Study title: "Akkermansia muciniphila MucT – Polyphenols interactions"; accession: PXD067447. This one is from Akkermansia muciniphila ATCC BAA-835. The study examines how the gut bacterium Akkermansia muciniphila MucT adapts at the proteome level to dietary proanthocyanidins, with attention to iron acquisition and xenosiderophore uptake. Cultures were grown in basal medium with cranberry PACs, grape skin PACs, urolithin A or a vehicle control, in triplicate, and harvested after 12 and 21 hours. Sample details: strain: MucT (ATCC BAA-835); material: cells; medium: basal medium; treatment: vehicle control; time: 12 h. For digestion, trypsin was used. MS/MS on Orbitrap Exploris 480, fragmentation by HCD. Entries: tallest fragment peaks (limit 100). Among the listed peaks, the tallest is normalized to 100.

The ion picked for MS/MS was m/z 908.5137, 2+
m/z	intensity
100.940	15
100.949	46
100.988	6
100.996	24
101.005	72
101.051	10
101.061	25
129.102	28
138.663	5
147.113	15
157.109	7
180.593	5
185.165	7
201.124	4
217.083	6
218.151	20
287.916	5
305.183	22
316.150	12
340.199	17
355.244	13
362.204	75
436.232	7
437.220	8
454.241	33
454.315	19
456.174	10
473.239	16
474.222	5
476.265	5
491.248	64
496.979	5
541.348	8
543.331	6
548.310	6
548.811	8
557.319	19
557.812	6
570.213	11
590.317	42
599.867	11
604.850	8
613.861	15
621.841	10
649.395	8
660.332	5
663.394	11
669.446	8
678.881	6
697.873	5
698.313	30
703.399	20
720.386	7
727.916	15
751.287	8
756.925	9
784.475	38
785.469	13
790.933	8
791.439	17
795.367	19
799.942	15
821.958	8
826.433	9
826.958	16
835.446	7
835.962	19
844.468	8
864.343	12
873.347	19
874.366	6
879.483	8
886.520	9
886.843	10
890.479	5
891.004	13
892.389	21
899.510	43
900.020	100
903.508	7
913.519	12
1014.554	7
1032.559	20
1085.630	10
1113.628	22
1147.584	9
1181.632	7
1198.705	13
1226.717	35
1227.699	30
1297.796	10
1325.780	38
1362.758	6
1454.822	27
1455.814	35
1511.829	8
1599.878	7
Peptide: RVVVSKDETVIVEGSAK (almost certain, 99%)
Elemental formula: C78H138N22O27; Share of listed intensity explained: 50%; Cleavages seen: 14 of 16; Protein: Chaperonin GroEL (groEL, B2UKV8); Position in protein: 321-337; Measured neutral mass: 1815.013 Da; Residues the ladder does not order: R1-V3
Peak assignments: 362.204 -> y4+; 491.248 -> y5+; 899.510 -> parent-H2O++; 590.317 -> y6+; 784.475 -> b7+; 1325.780 -> b12+; 1226.717 -> b11+; 1455.814 -> b13+ isotope; 129.102 -> y1-H2O+; 1454.822 -> b13+; 1113.628 -> b10+; 305.183 -> y3+; 703.399 -> y7+; 1032.559 -> y10+; 218.151 -> y2+; 557.319 -> b10++; 454.315 -> b4+; 791.439 -> b15-NH3++; 473.239 -> y5-H2O+; 826.958 -> b16-NH3++; 727.916 -> b13++; 147.113 -> y1+; 799.942 -> b15++; 613.861 -> b11++; 355.244 -> b3+; 913.519 -> b8+; 663.394 -> b12++; 1085.630 -> a10+; 1147.584 -> y11+; 790.933 -> b15-H2O++; 548.811 -> b10-NH3++; 604.850 -> b11-H2O++; 821.958 -> y16-NH3++; 541.348 -> b5+; 1511.829 -> b14+; 669.446 -> b6+; 903.508 -> y9+; 1014.554 -> b9+; 548.310 -> b10-H2O++; 474.222 -> y5-NH3+; 201.124 -> y2-NH3+